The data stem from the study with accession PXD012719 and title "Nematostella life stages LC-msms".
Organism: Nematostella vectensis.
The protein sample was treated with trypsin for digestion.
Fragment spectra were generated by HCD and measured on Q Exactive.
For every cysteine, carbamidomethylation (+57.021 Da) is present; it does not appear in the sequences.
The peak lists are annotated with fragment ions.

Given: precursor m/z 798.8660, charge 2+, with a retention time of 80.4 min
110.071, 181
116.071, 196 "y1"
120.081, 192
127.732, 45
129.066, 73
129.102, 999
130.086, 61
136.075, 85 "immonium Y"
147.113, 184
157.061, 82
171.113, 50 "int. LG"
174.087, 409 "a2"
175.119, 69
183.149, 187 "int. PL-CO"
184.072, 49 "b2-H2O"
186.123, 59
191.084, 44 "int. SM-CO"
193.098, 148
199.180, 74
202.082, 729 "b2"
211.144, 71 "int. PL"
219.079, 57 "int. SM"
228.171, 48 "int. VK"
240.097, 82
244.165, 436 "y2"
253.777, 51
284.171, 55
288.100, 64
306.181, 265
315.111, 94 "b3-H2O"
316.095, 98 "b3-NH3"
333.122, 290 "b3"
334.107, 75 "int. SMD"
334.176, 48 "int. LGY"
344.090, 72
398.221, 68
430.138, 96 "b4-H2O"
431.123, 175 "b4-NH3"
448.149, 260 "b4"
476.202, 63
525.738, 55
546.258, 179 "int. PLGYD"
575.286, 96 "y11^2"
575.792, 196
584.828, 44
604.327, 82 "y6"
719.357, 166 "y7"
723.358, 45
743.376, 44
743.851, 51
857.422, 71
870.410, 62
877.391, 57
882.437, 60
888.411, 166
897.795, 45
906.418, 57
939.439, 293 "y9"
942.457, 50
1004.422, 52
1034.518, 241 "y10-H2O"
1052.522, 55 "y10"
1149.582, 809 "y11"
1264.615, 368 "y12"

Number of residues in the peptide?
15 amino acid residues.

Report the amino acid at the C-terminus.
It is proline (P).

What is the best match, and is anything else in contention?
NSMDPLGYDSSSVKP - 99%